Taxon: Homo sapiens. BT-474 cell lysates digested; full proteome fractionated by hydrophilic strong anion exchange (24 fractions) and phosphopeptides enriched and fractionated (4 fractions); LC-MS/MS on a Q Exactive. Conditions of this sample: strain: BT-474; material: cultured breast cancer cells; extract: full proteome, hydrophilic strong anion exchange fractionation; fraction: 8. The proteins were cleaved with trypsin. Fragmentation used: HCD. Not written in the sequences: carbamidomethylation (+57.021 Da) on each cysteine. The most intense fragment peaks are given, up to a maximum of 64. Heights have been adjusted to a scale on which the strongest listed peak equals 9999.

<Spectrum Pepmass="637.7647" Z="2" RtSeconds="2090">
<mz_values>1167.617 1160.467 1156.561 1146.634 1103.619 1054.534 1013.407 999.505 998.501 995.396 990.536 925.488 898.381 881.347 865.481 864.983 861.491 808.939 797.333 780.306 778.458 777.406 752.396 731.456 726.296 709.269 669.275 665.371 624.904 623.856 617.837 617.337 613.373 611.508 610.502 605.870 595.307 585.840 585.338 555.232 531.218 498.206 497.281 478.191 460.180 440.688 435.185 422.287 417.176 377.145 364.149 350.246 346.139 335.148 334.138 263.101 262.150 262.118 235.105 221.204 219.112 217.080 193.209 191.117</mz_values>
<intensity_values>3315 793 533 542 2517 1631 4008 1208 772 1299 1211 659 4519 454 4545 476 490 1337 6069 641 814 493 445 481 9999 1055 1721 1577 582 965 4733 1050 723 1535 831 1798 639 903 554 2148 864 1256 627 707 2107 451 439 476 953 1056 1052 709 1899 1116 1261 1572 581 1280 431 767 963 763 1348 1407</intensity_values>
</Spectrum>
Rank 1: [Carbamyl]-AFDTAGNGYCR
Certainty: confident
PTMs: carbamylation on the N-terminus; Formula: C52H75N17O19S; Error: +0.2 ppm; Intensity explained: 51%; Bond coverage: 9 of 10; Taxon: Homo sapiens; Neutral mass: 1273.515 Da; Order not fixed by the main ion series: C10-R11
Fragment ions: 335.148 [y2], 498.206 [y3], 555.232 [y4], 669.275 [y5], 726.296 [y6], 797.333 [y7], 898.381 [y8], 1013.407 [y9], 1160.467 [y10], 262.118 [b2], 377.145 [b3], 478.191 [b4], 709.269 [y6-NH3], 780.306 [y7-NH3], 881.347 [y8-NH3], 440.688 [y8-H2O++], 995.396 [y9-H2O], 460.180 [b4-H2O], 531.218 [b5-H2O], 217.080 [int(DT)], 235.105 [int(FD-CO)], 263.101 [int(FD)], 346.139 [int(FDT-H2O)], 364.149 [int(FDT)], 435.185 [int(FDTA)]